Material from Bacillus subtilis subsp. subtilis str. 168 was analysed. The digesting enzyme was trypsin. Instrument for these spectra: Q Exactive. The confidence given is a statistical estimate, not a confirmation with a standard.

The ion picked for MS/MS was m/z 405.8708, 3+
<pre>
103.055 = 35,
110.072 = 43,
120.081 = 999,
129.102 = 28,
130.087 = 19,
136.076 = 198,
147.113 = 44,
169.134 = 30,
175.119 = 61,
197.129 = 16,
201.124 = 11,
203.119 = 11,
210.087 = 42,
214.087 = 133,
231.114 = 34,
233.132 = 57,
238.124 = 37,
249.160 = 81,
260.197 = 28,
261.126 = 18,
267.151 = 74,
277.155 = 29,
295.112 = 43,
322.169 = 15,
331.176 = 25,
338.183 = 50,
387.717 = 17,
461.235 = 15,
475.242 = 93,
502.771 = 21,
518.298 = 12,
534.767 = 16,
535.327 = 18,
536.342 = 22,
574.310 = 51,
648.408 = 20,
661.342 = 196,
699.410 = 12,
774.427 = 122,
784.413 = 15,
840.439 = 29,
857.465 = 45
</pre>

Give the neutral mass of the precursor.
With 1.00728 as the proton mass, (m/z − 1.00728) × 3 = 1214.591 Da.

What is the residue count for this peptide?
9 residues in total.

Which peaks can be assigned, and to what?
y1 +R: 175.119
y2 +Y: 338.183
y3 +H: 475.242
y3 2+: 238.124
y4 +V: 574.310
y5 +S: 661.342
y5 2+: 331.176
y6 +L: 774.427
y6 2+: 387.717
y7 2+ +M(ox): 461.235
y8 2+ +F: 534.767
y5-H2O 2+: 322.169
y7-CH4SO: 857.465
y8-CH4SO 2+: 502.771
a2: 267.151
int LS: 201.124
int M(ox)L-CO: 233.132
int M(ox)L: 261.126
int FM(ox): 295.112
immonium H: 110.072
immonium F: 120.081
immonium Y: 136.076

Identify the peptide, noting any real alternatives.
FFM(ox)LSVHYR
How sure: 99%

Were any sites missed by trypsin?
No, none.

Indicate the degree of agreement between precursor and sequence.
m/z calculated: 405.8708. Resulting error: -0.1 ppm.

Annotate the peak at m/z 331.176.
m/z 331.176 is y5 2+: the last 5 residues (SVHYR), charge 2+.

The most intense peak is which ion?
The signal at m/z 120.081 is annotated immonium F: the immonium ion of phenylalanine.